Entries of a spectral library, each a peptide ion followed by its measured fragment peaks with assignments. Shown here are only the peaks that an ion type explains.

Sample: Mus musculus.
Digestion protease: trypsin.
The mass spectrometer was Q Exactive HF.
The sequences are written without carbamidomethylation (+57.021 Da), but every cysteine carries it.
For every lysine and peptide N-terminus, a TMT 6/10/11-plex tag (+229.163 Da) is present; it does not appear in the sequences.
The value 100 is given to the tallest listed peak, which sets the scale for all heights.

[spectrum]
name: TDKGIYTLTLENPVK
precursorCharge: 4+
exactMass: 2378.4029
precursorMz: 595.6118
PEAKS
102.056/14 "imm E"
136.076/19 "imm Y"
169.134/22 "int(PV-28)"
187.144/20 "int(TL-28)"
197.129/10 "int(PV)"
215.139/12 "int(TL)"
230.170/69 "cleaved tag"
243.134/4 "int(LE)"
286.703/15 "y3^2+"
331.219/5 "b1"
376.276/100 "y1"
402.255/5 "b3^2+"
430.767/23 "b4^2+"
446.245/17 "b2"
475.345/43 "y2"
487.308/61 "b5^2+"
568.840/67 "b6^2+"
572.398/83 "y3"
610.359/39 "b7-18^2+"
619.365/67 "b7^2+"
666.900/9 "b8-18^2+"
669.414/4 "y4-17"
675.907/30 "b8^2+"
686.441/13 "y4"
717.425/53 "b9-18^2+"
726.432/21 "b9^2+"
774.467/4 "b10-17^2+"
815.483/5 "y5"
860.526/4 "b4"
945.615/5 "a5"
973.612/5 "b5"
Probability correct: 99%

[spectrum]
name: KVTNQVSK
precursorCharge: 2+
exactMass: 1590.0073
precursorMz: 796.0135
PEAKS
230.170/100 "cleaved tag"
376.276/24 "y1"
451.299/3 "b4^2+"
463.308/30 "y2"
515.327/8 "b5^2+"
559.434/13 "a1"
562.378/12 "y3"
587.429/50 "b1"
658.503/9 "a2"
673.410/3 "y4-17"
686.498/17 "b2"
690.437/7 "y4"
787.007/5 "prec-18^2+"
804.480/8 "y5"
901.589/18 "b4"
905.526/17 "y6"
1001.654/7 "a5"
1004.595/16 "y7"
1029.647/27 "b5"
1100.721/6 "a6"
1128.718/15 "b6"
1215.747/8 "b7"
Probability correct: 98%